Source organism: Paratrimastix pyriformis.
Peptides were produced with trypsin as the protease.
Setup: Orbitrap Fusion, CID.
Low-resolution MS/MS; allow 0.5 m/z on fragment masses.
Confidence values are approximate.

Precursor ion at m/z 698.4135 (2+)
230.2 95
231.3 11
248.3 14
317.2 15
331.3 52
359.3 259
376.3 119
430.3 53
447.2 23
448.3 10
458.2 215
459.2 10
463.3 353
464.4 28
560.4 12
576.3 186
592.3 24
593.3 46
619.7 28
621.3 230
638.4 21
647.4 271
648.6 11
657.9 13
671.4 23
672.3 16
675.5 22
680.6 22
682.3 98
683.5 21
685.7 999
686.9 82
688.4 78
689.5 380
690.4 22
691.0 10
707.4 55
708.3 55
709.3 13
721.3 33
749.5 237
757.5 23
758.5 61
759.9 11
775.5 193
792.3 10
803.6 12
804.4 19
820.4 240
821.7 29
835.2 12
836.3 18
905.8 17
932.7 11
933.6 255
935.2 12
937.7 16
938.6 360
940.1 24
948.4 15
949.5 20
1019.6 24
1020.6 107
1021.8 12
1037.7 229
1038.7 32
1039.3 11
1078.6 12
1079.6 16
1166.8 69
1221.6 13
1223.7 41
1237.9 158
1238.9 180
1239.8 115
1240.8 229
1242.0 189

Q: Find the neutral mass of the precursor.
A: With 1.00728 as the proton mass, (m/z − 1.00728) × 2 = 1394.812 Da.

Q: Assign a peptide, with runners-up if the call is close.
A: (tmt)-EVYQAISK(tmt) 99%

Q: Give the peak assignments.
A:
331.3 a1
359.3 b1 or y1-NH3
376.3 y1
430.3 a2
458.2 b2
459.2 b2 isotope
463.3 y2
464.4 y2 isotope
576.3 y3
593.3 a3
621.3 b3
647.4 y4
648.6 y4 isotope
689.5 precursor-H2O^2+
749.5 b4
757.5 y5-H2O
758.5 y5-NH3
775.5 y5
820.4 b5
933.6 b6
938.6 y6
1019.6 y7-H2O
1020.6 b7
1021.8 b7 isotope
1037.7 y7
1038.7 y7 isotope